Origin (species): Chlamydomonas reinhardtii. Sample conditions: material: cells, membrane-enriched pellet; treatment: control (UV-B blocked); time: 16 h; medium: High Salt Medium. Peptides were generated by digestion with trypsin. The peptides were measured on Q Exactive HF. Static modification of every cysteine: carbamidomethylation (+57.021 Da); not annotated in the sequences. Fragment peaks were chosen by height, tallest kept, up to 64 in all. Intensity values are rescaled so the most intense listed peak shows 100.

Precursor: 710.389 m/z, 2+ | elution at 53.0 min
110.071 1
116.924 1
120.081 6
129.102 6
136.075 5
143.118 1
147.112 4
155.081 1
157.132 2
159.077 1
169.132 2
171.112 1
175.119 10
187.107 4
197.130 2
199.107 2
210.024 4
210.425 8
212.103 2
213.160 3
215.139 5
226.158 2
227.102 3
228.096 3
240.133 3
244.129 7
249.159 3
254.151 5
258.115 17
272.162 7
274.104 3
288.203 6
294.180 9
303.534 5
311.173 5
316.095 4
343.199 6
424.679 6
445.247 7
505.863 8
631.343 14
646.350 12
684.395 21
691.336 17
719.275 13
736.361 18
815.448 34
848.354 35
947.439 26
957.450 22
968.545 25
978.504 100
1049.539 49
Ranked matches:
- VGTLAYMAPEVIR (confidence 0.99)
Mods: none | Molecular formula: C64H106N16O18S | Calculated mass: 1418.7592 Da | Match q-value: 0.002 | Protein: Uncharacterized protein (CHLRE_06g292700v5, A8JFM9) | Protein's organism: Chlamydomonas reinhardtii
Explained peaks: 129.102 a2, 136.075 immonium Y, 159.077 internal-GT, 175.119 y1, 199.107 internal-PE-CO, 213.160 internal-VI, 215.139 internal-TL, 227.102 internal-PE, 240.133 b3-H2O, 288.203 y2, 343.199 internal-GTLA, 684.395 y6, 736.361 b7, 815.448 y7, 978.504 y8, 1049.539 y9